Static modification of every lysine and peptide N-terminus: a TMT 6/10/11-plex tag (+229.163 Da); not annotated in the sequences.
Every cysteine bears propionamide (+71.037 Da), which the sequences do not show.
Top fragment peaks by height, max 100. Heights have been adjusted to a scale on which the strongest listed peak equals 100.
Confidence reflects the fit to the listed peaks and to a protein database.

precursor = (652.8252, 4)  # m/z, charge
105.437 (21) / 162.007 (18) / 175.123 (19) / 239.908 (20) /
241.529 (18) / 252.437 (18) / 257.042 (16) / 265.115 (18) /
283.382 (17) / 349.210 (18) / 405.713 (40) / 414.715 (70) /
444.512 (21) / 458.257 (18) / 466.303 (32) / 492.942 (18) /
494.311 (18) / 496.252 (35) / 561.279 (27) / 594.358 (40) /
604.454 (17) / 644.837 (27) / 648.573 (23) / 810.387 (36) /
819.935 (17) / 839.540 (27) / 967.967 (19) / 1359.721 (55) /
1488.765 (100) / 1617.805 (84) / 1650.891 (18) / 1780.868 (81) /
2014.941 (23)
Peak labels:
ion	m/z
y1	175.123
b5-H2O++	405.713
b5++	414.715
b2	466.303
b6++	496.252
b3	594.358
y8++	644.837
precursor-NH3++++	648.573
y9	1359.721
y10	1488.765
y11	1617.805
y12	1780.868
y14	2014.941
Best match: HVQSM(ox)YEEAYSDYLKDR (prob. 90%)
Mods: oxidation on M5
Precursor mass error: +1.4 ppm
Matched intensity: 61%
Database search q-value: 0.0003
Protein match: Tetraspanin-2 (Tspan2, Q922J6)
Protein positions: 119-135

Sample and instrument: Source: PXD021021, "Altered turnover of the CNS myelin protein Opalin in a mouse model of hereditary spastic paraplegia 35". This sample is of Mus musculus origin. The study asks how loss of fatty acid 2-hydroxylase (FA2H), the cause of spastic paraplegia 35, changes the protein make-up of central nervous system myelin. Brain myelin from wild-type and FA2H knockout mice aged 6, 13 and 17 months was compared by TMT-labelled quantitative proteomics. Cleaved with trypsin. Analysis was carried out on LTQ Orbitrap Velos. Fragment peaks have been charge-reduced to 1+ wherever their charge could be determined.